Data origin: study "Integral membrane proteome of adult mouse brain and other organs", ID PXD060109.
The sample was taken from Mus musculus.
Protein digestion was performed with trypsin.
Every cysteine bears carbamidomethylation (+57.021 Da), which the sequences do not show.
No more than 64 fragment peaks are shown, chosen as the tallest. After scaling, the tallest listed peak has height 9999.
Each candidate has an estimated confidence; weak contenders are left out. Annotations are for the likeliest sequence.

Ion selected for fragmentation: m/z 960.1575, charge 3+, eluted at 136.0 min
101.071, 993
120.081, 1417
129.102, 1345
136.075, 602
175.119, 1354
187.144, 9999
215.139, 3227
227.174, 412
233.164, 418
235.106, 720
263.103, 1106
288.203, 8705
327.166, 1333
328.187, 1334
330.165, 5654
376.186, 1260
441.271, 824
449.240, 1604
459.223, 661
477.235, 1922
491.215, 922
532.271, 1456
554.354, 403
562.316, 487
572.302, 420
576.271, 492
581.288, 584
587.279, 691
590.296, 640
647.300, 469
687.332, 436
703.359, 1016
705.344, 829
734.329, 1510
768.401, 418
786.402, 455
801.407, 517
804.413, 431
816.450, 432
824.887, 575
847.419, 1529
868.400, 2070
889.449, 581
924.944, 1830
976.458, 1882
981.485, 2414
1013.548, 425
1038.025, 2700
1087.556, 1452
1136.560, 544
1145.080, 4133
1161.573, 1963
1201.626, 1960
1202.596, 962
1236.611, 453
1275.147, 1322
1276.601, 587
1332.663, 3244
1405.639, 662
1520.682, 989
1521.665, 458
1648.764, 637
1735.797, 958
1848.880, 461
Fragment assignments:
  120.081 Imm-F
  175.119 y(1)
  187.144 a(2)
  215.139 b(2)
  227.174 internal-LL
  235.106 internal-DF-CO
  263.103 internal-DF
  288.203 y(2)
  328.187 internal-IDV
  330.165 b(3)
  376.186 internal-LDF
  441.271 internal-IDVL
  449.240 a(4)
  459.223 b(4)-H2O
  477.235 b(4)
  491.215 internal-DFID
  532.271 y(4)
  572.302 b(5)-H2O
  581.288 y(10) 2+
  647.300 y(5)
  687.332 b(6)-H2O
  705.344 b(6)
  734.329 y(6)
  786.402 b(7)-H2O
  804.413 b(7)
  824.887 y(14) 2+
  847.419 y(7)
  868.400 y(15) 2+
  924.944 y(16) 2+
  976.458 y(8)
  981.485 y(17) 2+
  1038.025 y(18) 2+
  1087.556 y(19) 2+
  1136.560 y(20)-NH3 2+
  1145.080 y(20) 2+
  1161.573 y(10)
  1201.626 y(21) 2+
  1275.147 y(22) 2+
  1276.601 y(11)
  1332.663 y(23) 2+
  1405.639 y(12)
  1520.682 y(13)
  1648.764 y(14)
  1735.797 y(15)
  1848.880 y(16)
Assignment: TLDFIDVLLLSKDEDGKELSDEDIR
Match probability: 99%
Could also be: none found
Explained intensity: 86%
Bond coverage: 21 of 24
Measured neutral mass: 2877.451 Da